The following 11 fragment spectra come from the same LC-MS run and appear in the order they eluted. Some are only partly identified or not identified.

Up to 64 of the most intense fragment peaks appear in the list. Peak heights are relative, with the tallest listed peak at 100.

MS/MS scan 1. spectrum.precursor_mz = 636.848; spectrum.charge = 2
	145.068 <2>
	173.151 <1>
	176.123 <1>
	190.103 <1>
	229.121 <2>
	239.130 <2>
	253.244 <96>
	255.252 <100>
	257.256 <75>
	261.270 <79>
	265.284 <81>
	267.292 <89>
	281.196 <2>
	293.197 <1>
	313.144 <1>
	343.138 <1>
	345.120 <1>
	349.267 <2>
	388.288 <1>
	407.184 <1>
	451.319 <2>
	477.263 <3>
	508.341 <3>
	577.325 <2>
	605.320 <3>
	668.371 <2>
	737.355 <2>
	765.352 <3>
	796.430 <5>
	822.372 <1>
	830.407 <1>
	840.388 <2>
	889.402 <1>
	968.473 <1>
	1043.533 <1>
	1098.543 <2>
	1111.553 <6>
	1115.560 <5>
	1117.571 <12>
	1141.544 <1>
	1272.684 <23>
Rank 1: [TMTpro]-GDGAC[Carbamidomethyl]GK[TMTpro], 65%
Marked peaks: 451.319 = y1; 477.263 = b2; 508.341 = y2; 577.325 = a4; 605.320 = b4; 668.371 = y3; 737.355 = a5; 765.352 = b5; 796.430 = y5; 822.372 = b6; 1272.684 = precursor

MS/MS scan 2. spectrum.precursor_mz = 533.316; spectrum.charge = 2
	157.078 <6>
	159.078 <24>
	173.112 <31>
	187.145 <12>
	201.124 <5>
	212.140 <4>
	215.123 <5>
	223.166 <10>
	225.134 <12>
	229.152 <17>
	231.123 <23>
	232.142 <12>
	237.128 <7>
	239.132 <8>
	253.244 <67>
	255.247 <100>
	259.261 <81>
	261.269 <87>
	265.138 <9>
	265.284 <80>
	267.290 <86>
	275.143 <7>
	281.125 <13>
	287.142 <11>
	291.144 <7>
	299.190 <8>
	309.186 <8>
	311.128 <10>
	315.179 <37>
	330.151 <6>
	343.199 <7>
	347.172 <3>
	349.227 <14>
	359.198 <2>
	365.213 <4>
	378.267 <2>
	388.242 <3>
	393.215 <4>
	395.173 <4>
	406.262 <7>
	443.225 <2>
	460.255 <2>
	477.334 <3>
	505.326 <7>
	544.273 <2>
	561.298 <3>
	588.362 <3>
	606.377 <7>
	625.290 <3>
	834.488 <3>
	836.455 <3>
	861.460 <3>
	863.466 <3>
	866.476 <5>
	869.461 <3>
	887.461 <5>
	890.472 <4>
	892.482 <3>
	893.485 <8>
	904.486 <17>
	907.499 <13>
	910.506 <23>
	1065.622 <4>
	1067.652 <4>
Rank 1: [TMTpro]-TVTLDGR, 75%
Marked peaks: 232.142 = y2; 347.172 = y3; 378.267 = a1; 406.262 = b1; 443.225 = y4-17; 460.255 = y4; 477.334 = a2; 505.326 = b2; 544.273 = y5-17; 561.298 = y5; 588.362 = b3-18; 606.377 = b3; 834.488 = b5; 1065.622 = precursor

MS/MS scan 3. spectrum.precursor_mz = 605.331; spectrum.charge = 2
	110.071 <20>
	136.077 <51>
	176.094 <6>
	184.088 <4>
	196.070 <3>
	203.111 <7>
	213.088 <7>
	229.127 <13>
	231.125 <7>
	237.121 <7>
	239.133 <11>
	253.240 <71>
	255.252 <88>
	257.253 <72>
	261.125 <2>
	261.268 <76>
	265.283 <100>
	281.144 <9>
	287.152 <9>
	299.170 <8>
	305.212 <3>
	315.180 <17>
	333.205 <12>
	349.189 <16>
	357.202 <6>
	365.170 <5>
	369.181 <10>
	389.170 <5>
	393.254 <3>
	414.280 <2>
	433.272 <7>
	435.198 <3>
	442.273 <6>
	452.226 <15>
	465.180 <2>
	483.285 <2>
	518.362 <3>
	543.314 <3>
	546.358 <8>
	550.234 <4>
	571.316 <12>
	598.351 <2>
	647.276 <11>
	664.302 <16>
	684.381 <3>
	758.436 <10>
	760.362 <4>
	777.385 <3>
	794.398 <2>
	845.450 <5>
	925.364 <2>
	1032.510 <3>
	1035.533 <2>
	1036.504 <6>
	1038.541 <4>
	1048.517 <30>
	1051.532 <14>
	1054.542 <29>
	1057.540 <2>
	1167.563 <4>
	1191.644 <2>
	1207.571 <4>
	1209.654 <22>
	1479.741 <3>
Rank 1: unknown

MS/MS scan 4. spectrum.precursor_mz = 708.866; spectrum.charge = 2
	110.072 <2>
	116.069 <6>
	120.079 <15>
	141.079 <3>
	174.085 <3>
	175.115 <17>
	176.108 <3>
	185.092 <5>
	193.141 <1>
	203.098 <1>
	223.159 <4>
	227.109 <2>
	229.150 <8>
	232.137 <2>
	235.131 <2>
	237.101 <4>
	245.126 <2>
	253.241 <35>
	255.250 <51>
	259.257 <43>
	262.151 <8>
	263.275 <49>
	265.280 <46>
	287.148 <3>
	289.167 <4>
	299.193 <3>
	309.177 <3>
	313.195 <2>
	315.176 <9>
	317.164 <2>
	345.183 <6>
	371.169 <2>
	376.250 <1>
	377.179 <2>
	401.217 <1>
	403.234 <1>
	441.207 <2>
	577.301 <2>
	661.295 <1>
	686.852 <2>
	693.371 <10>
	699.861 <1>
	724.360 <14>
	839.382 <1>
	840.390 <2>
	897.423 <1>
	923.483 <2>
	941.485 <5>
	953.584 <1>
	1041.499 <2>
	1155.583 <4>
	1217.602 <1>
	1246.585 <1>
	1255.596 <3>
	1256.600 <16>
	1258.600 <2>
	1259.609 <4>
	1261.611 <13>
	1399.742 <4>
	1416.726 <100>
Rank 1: [TMTpro]-ATTDFTVDSR, 90%
Molecular formula: C54[13C]7H98N14[15N]2O22
Peptide ends: one end was not made by the enzyme
Marked peaks: 120.079 = immonium F; 245.126 = y2-17; 262.151 = y2; 376.250 = b1; 377.179 = y3; 577.301 = y5; 693.371 = b4; 699.861 = precursor-18^2; 724.360 = y6; 839.382 = y7; 923.483 = b6-18; 941.485 = b6; 1041.499 = y9; 1155.583 = b8; 1416.726 = precursor

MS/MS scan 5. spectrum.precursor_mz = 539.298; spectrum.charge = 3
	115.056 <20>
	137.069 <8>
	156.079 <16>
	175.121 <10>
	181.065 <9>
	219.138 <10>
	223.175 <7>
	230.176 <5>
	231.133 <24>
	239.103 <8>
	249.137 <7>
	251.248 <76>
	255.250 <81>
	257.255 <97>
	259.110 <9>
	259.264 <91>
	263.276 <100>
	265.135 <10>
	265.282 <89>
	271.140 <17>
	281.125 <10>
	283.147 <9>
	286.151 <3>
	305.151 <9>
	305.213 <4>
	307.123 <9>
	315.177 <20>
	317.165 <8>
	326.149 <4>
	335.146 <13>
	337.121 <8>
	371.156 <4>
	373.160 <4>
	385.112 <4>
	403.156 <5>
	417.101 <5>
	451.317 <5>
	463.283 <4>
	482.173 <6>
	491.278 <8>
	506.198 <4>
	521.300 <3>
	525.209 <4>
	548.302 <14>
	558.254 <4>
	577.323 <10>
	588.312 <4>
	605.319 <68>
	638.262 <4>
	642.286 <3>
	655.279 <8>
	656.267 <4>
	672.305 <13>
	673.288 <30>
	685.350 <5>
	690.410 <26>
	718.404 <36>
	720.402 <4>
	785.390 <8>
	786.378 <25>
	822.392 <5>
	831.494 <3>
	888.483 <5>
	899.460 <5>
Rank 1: [TMTpro]-GEGGILINSQGE[Dehydrated]R, 80% or [TMTpro]-GEGGILINS[Dehydrated]QGER, 10%
Marked peaks (top candidate): 175.121 = y1; 286.151 = y2; 305.213 = whole tag; 326.149 = y3-17; 463.283 = a2; 491.278 = b2; 548.302 = b3; 558.254 = y5; 577.323 = a4; 605.319 = b4; 655.279 = y6-17; 672.305 = y6; 690.410 = a5; 718.404 = b5; 785.390 = y7; 831.494 = b6

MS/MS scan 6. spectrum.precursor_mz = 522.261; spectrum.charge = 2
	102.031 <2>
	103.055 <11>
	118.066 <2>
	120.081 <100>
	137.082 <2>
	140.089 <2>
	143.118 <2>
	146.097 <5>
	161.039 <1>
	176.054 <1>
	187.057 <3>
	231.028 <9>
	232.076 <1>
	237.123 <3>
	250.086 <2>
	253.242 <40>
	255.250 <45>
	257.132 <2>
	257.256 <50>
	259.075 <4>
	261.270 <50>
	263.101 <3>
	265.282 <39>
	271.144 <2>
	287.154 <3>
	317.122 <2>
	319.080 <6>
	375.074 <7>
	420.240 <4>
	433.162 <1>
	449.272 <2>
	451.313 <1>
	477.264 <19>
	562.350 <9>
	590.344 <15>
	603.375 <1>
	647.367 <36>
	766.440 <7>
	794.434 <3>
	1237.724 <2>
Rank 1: [TMTpro]-DGLGFC[Carbamidomethyl]A, 95%
Molecular formula: C39[13C]7H71N9[15N]2O14S
Peptide ends: one end was not made by the enzyme
Marked peaks: 120.081 = immonium F; 232.076 = y2-18; 250.086 = y2; 420.240 = b1; 449.272 = a2; 477.264 = b2; 562.350 = a3; 590.344 = b3; 647.367 = b4; 766.440 = a5; 794.434 = b5

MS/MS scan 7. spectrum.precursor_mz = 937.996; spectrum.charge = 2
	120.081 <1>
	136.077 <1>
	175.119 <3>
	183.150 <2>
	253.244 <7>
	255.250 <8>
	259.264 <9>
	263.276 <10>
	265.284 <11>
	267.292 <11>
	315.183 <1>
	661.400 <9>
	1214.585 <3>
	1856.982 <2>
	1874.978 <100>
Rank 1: [TMTpro]-TATESFASDPILYR, 60%
Marked peaks: 120.081 = immonium F; 136.077 = immonium Y; 175.119 = y1; 661.400 = y5; 1214.585 = b9; 1874.978 = precursor

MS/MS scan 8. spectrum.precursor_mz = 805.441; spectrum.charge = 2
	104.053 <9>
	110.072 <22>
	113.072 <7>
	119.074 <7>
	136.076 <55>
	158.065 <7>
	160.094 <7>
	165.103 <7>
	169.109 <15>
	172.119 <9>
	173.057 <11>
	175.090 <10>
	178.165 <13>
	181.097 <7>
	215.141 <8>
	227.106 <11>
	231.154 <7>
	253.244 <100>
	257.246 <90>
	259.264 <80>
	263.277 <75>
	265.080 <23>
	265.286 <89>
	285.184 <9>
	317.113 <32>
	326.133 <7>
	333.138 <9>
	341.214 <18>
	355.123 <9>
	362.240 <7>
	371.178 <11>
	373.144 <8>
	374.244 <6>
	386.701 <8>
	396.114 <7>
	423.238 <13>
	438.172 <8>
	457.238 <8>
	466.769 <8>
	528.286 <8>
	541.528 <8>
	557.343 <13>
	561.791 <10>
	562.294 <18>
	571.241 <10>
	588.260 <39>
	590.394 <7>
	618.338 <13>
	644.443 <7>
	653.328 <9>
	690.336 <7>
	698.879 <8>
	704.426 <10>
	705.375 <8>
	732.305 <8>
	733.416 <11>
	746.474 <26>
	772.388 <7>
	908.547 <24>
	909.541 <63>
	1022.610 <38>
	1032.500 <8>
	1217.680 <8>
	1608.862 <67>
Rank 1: [TMTpro]-IATVGYLPTQQD, 40%
Marked peaks: 136.076 = immonium Y; 571.241 = y5-17; 588.260 = y5; 590.394 = b3; 746.474 = b5; 909.541 = b6; 1022.610 = b7

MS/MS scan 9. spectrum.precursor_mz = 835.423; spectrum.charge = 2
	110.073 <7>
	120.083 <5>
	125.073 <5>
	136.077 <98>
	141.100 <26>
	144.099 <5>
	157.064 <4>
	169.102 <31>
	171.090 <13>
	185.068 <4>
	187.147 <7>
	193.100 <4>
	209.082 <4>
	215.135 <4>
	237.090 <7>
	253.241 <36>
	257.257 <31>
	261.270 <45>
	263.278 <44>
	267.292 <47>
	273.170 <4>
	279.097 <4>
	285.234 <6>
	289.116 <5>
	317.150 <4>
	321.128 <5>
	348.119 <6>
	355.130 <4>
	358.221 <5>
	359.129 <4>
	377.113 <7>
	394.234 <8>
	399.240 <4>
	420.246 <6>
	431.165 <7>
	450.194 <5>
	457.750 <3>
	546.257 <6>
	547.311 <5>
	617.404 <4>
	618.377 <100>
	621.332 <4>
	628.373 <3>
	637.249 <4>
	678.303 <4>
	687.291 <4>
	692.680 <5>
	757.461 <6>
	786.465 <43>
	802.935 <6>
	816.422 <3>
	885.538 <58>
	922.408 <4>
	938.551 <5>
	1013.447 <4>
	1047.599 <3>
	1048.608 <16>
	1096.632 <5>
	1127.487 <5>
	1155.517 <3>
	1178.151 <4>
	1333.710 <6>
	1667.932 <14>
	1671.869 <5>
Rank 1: no confident match

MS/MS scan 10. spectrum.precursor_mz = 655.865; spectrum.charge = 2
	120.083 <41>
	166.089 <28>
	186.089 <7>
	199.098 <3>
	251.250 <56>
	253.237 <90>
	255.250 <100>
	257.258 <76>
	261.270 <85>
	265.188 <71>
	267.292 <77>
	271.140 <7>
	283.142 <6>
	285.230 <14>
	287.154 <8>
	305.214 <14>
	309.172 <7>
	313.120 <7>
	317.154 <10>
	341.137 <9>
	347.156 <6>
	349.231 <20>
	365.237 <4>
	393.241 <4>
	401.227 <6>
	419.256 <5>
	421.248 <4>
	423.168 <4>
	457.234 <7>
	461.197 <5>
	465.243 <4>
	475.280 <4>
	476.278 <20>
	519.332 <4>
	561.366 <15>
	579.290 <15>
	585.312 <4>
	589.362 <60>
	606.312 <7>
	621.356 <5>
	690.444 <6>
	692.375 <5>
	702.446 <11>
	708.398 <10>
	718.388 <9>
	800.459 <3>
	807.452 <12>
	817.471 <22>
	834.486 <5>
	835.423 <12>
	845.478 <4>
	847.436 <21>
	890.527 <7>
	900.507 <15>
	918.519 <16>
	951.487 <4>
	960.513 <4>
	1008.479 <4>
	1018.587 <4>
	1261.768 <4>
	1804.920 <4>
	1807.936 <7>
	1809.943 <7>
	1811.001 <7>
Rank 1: [TMTpro]-NGIIDTVQF, 99%
Molecular formula: C53[13C]7H96N12[15N]2O18
Peptide ends: one end was not made by the enzyme
Marked peaks: 120.083 = immonium F; 305.214 = whole tag; 419.256 = b1; 476.278 = b2; 561.366 = a3; 589.362 = b3; 702.446 = b4; 817.471 = b5; 890.527 = a6; 900.507 = b6-18; 918.519 = b6

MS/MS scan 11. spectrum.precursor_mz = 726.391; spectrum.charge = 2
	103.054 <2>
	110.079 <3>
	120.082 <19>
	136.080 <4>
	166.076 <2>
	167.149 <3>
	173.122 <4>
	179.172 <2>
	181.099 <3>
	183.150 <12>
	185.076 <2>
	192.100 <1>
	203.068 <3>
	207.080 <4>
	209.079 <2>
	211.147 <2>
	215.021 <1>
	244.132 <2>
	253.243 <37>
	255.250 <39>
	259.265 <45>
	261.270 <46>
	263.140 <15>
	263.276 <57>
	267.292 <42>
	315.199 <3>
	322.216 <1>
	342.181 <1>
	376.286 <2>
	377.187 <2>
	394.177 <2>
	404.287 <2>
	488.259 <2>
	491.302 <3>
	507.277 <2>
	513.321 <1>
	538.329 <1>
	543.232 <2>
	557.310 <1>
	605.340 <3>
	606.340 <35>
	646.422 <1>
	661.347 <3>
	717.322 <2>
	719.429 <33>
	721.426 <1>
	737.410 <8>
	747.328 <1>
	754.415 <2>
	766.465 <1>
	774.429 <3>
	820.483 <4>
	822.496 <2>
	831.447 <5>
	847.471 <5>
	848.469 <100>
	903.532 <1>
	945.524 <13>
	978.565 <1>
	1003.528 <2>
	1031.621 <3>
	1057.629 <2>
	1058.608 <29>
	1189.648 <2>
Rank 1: [TMTpro]-VSDIEPIMPF, 99%
Molecular formula: C61[13C]7H107N11[15N]2O19S
Peptide ends: one end was not made by the enzyme
Marked peaks: 120.082 = immonium F; 263.140 = y2; 376.286 = a1; 394.177 = y3; 404.287 = b1; 606.340 = b3; 719.429 = b4; 848.469 = b5; 945.524 = b6; 1058.608 = b7; 1189.648 = b8

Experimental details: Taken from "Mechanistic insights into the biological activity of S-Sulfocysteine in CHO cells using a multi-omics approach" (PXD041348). Sampled organism(s): Cricetulus griseus. Proteolytic enzyme: trypsin. MS instrument: timsTOF Pro.